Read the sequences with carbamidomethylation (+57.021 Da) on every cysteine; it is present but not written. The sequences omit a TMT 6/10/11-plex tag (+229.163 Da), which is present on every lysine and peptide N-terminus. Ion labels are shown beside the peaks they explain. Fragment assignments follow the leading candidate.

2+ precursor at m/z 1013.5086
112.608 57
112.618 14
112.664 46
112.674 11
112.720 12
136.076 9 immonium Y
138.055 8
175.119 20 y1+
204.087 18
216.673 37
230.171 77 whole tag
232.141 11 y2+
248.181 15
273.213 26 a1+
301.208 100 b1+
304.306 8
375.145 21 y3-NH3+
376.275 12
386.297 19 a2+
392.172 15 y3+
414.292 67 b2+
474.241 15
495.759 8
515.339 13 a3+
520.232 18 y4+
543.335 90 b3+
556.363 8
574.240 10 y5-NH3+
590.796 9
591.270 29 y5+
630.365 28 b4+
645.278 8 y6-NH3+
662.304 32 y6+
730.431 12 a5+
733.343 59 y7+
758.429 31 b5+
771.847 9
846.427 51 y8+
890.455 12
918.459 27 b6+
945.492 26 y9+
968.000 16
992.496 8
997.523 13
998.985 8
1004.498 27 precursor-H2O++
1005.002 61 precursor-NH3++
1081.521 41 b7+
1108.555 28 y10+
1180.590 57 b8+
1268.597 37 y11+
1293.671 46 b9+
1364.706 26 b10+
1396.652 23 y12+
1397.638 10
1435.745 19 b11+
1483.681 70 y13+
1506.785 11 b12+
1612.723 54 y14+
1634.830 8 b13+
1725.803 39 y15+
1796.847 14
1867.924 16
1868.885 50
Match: AIESQCYVIAAAQCGR - 0.99
Calculated monoisotopic mass: 2024.9975 Da
Bond coverage: 15 of 15
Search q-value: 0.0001
Source protein: Deaminated glutathione amidase (Nit1, Q7TQ94)
Protein positions: 247-262
Taxon: Rattus norvegicus
Neutral mass: 2025.003 Da
Order not fixed by the main ion series: none

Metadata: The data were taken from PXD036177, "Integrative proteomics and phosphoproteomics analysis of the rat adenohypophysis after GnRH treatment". The specimen is from Rattus norvegicus. Sample conditions: material: adenohypophysis; multiplexed conditions: negative control and GnRH (gonadorelin) treated. Proteolysis was carried out with trypsin. These are HCD spectra acquired on Q Exactive HF.